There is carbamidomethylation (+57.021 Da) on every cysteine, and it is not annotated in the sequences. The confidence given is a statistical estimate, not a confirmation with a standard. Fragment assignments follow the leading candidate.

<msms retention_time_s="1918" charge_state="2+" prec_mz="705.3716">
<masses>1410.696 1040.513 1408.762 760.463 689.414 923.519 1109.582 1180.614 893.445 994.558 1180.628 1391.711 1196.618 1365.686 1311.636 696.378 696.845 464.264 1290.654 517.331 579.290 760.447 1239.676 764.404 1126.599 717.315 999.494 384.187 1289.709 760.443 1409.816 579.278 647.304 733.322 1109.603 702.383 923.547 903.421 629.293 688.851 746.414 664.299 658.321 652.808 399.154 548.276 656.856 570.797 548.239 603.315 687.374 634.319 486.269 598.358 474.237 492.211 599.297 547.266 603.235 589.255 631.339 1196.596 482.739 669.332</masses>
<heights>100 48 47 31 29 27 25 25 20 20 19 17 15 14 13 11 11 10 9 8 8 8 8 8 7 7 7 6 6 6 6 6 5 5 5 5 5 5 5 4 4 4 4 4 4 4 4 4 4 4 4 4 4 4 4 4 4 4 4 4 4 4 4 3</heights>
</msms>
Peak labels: 517.331 = y5 | 689.414 = y7 +AT | 760.463 = y8 +A | 923.519 = y9 +Y | 994.558 = y10 +A | 1109.582 = y11 +D | 1180.614 = y12 +A | 1290.654 = y13-H2O | 399.154 = b4-NH3 | 696.845 = precursor-NH3^2
What it could be:
1. TQADAYAATASVIK | 99%
PTMs: none
Elemental formula: C61H100N16O22
Mass error: +6.3 ppm
Backbone bonds with an ion: 7 of 13
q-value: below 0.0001
Observed mass: 1408.729 Da

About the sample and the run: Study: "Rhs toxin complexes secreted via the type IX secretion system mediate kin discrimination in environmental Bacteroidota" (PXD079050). The sample derives from Chryseobacterium nematophagum. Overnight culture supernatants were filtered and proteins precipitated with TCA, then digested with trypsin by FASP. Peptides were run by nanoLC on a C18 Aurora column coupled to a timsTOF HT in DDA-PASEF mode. The sample: material: culture supernatant (secreted proteins); genotype: wild type; time: overnight culture; extract: TCA precipitation. Digest: trypsin. The instrument was timsTOF HT.